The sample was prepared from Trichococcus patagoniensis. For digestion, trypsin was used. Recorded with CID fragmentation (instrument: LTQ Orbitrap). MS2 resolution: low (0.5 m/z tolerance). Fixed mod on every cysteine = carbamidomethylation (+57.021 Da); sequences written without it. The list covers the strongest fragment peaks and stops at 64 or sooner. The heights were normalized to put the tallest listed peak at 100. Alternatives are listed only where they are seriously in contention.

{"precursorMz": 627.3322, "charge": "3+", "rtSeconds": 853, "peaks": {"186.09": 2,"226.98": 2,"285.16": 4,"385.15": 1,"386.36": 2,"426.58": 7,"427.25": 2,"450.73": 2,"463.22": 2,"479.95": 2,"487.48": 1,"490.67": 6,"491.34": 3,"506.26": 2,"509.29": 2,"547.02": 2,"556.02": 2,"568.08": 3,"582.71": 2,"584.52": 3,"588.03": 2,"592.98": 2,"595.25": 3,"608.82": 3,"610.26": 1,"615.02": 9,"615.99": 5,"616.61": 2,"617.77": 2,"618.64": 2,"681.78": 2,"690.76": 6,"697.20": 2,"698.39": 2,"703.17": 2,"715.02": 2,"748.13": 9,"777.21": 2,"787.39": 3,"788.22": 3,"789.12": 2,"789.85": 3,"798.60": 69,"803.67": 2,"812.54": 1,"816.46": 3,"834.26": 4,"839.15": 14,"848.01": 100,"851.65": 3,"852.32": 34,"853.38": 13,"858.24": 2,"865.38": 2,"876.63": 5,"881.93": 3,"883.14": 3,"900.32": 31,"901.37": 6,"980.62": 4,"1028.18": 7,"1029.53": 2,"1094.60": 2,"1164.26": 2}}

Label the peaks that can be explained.
| m/z | ion |
|---|---|
| 852.32 | y8 |
| 980.62 | y9 |
| 490.67 | y9^2+ |
| 582.71 | y11^2+ |
| 690.76 | y13^2+ |
| 748.13 | y14^2+ |
| 798.60 | y15^2+ |
| 848.01 | y16^2+ |
| 285.16 | b3 |
| 787.39 | b8 |
| 900.32 | b9 |
| 834.26 | y8-H2O |
| 698.39 | b7-H2O |
| 839.15 | b16^2+ or y16-H2O^2+ |
| 853.38 | y8 isotope |
| 901.37 | b9 isotope |

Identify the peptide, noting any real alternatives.
GKVTNESAIKPEYTGTGK [very strong, 99%]

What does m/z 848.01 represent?
The peak at m/z 848.01 belongs to y16^2+, i.e. the last 16 residues (VTNESAIKPEYTGTGK), charge 2+.